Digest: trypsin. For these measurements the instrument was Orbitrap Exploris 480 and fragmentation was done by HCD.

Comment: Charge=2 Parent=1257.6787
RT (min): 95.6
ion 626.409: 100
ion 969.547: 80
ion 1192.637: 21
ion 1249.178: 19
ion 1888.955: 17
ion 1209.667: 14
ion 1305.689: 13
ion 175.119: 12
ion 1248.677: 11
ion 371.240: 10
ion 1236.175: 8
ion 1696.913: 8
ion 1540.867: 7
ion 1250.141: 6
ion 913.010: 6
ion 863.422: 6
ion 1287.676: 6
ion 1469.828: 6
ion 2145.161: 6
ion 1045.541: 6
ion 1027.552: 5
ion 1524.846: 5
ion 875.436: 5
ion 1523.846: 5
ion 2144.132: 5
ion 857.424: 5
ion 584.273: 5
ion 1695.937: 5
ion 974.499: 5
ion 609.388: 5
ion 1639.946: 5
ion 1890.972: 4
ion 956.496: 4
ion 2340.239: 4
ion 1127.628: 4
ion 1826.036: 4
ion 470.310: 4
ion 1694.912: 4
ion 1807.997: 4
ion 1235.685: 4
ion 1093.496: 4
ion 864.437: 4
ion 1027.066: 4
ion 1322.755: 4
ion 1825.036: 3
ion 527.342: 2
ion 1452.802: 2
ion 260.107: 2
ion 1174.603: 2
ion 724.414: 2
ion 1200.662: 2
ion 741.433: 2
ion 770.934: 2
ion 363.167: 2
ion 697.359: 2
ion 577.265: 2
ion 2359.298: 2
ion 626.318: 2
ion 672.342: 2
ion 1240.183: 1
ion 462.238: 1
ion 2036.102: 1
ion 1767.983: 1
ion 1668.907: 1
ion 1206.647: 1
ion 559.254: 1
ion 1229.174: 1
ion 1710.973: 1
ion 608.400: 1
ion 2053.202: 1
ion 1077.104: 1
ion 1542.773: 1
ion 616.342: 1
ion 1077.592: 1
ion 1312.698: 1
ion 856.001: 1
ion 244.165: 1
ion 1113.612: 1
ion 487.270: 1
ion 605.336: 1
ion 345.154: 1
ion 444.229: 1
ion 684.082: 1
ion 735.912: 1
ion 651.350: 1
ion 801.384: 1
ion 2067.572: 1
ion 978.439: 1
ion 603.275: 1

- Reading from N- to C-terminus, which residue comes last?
  That is arginine (R).

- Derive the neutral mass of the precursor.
  By the relation M = (m/z − 1.00728) × 2, M is 2513.343 Da.

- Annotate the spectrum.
  175.119 → y1
345.154 → b4-H2O
363.167 → b4
371.240 → y3
444.229 → b5-H2O
462.238 → b5
527.342 → y4
559.254 → b6-H2O
577.265 → b6
584.273 → PGSQVD internal
609.388 → y5-NH3
626.409 → y5
672.342 → b7-H2O
724.414 → y6-NH3
741.433 → y6
770.934 → y14²⁺
856.001 → y16²⁺
857.424 → b10-H2O
875.436 → b10
913.010 → y18²⁺
956.496 → b11-H2O
969.547 → y19²⁺
974.499 → b11
1027.066 → y20²⁺
1045.541 → b12
1174.603 → b13-H2O
1192.637 → y11-NH3
1200.662 → y23²⁺
1209.667 → y11
1229.174 → y24²⁺
1248.677 → parent-H2O²⁺
1249.178 → parent-NH3²⁺
1287.676 → b14-H2O
1305.689 → b14
1322.755 → y12
1452.802 → y13-NH3
1469.828 → y13
1523.846 → y14-NH3
1524.846 → y14-NH3 13C
1540.867 → y14
1639.946 → y15
1710.973 → y16
1767.983 → y17
1807.997 → y18-NH3
1825.036 → y18
1826.036 → y18 13C
1888.955 → b20
2036.102 → y20-NH3
2144.132 → b22
2340.239 → b24

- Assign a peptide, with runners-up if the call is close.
  GGFTVDLGGAVAFLPGSQVDVRPVR, 99%

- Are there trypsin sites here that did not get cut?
  Count: 0.

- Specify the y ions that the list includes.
  y1, y3, y4, y5, y6, y11, y12, y13, y14, y15, y16, y17, y18, y19, y20, y23 and y24.

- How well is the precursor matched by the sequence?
  Referenced to the computed m/z of 1257.6768, the error is +1.5 ppm.

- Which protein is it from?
  30S ribosomal protein S1 (Pden_3786, A1B8K8), residues 135 to 159.